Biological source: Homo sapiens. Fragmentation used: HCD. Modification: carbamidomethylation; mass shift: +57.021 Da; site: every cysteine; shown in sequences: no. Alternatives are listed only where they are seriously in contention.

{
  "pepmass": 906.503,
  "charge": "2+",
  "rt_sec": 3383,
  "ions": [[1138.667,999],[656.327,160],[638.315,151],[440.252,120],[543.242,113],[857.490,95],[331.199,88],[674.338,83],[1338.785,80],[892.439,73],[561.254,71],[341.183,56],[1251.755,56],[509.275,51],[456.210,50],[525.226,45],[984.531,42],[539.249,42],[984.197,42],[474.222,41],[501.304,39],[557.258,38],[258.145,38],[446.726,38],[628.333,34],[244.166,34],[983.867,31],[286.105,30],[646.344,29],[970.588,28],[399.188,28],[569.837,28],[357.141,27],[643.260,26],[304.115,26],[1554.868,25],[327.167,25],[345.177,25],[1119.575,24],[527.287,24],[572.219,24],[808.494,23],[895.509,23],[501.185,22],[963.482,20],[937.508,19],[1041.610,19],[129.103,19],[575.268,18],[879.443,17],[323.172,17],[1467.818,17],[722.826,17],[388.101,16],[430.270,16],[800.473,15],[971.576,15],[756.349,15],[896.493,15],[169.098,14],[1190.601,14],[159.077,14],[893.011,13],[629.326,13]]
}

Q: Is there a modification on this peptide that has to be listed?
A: No, none.

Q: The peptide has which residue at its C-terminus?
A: Lysine, written K.

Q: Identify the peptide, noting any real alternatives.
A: SAVSESIPALGWIAVSPK
Estimated probability: 0.99

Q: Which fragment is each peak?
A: 1138.667 [y11] | 656.327 [b7-H2O] | 543.242 [b6-H2O] | 857.490 [y8] | 331.199 [y3] | 674.338 [b7] | 1338.785 [y13] | 561.254 [b6] | 1251.755 [y12] | 456.210 [b5-H2O] | 474.222 [b5] | 501.304 [y5] | 258.145 [b3] | 244.166 [y2] | 286.105 [int. SES-H2O] | 646.344 [a7] | 970.588 [y9] | 569.837 [y11++] | 304.115 [int. SES] | 1554.868 [y15] | 327.167 [b4-H2O] | 345.177 [b4] | 937.508 [b10-H2O] | 1041.610 [y10] | 129.103 [y1-H2O] | 1467.818 [y14] | 430.270 [y4] | 800.473 [y7] | 169.098 [int. PA] | 159.077 [b2]